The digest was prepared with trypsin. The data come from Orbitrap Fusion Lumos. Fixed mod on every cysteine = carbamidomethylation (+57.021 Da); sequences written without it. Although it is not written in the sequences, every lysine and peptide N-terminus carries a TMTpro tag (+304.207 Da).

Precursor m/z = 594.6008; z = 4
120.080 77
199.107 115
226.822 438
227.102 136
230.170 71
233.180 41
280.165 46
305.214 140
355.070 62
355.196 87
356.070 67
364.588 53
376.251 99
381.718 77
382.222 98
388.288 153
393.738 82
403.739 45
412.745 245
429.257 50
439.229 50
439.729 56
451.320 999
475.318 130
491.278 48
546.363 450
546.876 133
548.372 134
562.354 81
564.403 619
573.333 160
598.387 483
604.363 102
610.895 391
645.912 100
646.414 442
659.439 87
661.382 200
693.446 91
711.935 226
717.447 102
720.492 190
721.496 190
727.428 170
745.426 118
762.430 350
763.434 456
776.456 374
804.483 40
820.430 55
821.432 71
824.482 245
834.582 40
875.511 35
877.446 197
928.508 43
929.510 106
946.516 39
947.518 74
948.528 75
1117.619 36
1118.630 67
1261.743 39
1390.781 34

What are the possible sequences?
  AVALKEAMEPEFK | 0.99

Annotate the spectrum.
mz,ion
120.080,imm. F
199.107,internal EP-CO
227.102,internal EP
305.214,whole tag
376.251,b1+
403.739,y4-H2O++
412.745,y4++
451.320,y1+
475.318,b2+
562.354,internal KE
598.387,y2+
610.895,b6++
646.414,b7++
659.439,b4+
711.935,b8++
727.428,y3+
776.456,b9++
824.482,y4+